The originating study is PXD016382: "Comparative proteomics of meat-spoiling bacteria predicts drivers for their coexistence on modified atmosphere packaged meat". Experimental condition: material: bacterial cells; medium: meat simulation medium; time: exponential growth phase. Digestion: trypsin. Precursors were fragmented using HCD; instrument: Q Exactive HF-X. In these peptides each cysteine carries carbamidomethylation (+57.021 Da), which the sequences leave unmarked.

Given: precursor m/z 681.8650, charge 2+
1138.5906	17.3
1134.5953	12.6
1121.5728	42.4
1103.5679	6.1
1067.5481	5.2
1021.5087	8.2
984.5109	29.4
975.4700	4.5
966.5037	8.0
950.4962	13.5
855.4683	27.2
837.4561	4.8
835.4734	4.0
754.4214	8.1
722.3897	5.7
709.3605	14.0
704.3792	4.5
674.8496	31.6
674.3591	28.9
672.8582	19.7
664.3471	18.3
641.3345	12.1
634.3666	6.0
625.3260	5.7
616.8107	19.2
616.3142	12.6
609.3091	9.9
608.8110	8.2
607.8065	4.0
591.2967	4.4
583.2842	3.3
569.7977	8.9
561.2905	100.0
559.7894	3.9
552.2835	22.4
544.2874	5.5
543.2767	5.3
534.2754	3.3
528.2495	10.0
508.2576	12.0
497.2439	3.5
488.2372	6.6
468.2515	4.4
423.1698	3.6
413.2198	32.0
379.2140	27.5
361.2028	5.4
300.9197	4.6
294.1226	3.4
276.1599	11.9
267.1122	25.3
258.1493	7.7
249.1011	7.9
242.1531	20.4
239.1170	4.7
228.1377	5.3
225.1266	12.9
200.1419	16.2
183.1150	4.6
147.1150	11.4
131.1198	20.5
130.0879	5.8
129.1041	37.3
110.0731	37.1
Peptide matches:
* LQHETILDHEK: confident
Elemental formula: C59H95N17O20
Theoretical neutral mass: 1361.6939 Da
Mass error: +15.8 ppm
Explained intensity: 72%
Backbone bonds with an ion: 10 of 10
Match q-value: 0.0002
Taxon: Carnobacterium maltaromaticum
Measured neutral mass: 1361.715 Da
Fragment annotation: immonium H = 110.0731, y1-H2O = 129.1041, y1-NH3 = 130.0879, y1 = 147.1150, b2-NH3 = 225.1266, int. HE-CO = 239.1170, b2 = 242.1531, int. HE-H2O = 249.1011, y2-H2O = 258.1493, int. HE = 267.1122, y2 = 276.1599, b3-H2O = 361.2028, b3 = 379.2140, y3 = 413.2198, b4 = 508.2576, y4 = 528.2495, b9^2 = 544.2874, y9-H2O^2 = 552.2835, y9^2 = 561.2905, b5-H2O = 591.2967, b10^2 = 608.8110, b5 = 609.3091, y10-H2O^2 = 616.3142, y10-NH3^2 = 616.8107, y10^2 = 625.3260, y5 = 641.3345, p-H2O^2 = 672.8582, b6-H2O = 704.3792, b6 = 722.3897, y6 = 754.4214, b7 = 835.4734, y7-H2O = 837.4561, y7 = 855.4683, b8 = 950.4962, y8-H2O = 966.5037, y8 = 984.5109, y9-H2O = 1103.5679, y9 = 1121.5728